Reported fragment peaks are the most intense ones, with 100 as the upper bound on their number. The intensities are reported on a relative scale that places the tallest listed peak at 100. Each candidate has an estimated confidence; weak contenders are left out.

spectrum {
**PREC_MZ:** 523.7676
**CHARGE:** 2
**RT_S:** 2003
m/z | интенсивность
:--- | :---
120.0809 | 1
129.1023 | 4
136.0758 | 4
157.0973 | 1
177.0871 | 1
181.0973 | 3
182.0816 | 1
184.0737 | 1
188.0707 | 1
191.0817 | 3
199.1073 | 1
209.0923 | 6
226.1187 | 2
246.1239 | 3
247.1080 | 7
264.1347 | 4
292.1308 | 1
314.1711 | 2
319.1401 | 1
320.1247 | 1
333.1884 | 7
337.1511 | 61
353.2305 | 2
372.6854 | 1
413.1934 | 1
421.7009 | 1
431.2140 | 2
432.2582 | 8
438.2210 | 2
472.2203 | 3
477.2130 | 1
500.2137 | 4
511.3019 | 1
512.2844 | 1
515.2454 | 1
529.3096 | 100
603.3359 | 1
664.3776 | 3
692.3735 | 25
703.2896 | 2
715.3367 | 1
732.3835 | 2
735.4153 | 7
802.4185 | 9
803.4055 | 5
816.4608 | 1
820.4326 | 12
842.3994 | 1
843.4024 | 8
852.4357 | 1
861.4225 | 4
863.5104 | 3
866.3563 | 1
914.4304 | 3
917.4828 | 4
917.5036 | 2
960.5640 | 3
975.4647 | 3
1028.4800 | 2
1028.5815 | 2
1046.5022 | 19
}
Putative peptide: EPQYPVRSA [confident, 99%]
Calculated mass: 1045.5193 Da
Error: +1.3 ppm
Explained intensity: 70%
Cleavages seen: 7 of 8
Taxon: Homo sapiens
Measured neutral mass: 1045.521 Da
Stretches of unproven order: S8-A9
Ions assigned: 177.0871 y2, 333.1884 y3, 432.2582 y4, 529.3096 y5, 692.3735 y6, 820.4326 y7, 917.4828 y8, 511.3019 y5-H2O, 512.2844 y5-NH3, 802.4185 y7-H2O, 803.4055 y7-NH3, 209.0923 b2-H2O, 337.1511 b3-H2O, 500.2137 b4-H2O, 852.4357 b7-H2O, 199.1073 a2, 226.1187 PQ internal, 264.1347 QY-CO internal, 292.1308 QY internal, 353.2305 PVR internal, 136.0758 immonium Y

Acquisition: Organism(s): Homo sapiens. The sample: material: primary tumor tissue (colon); clinical group: colorectal adenocarcinoma; extract: HLA class I peptides (W6/32 immunoprecipitation). No protease step here; the peptides were measured undigested. Note that the instrument was Orbitrap Ascend.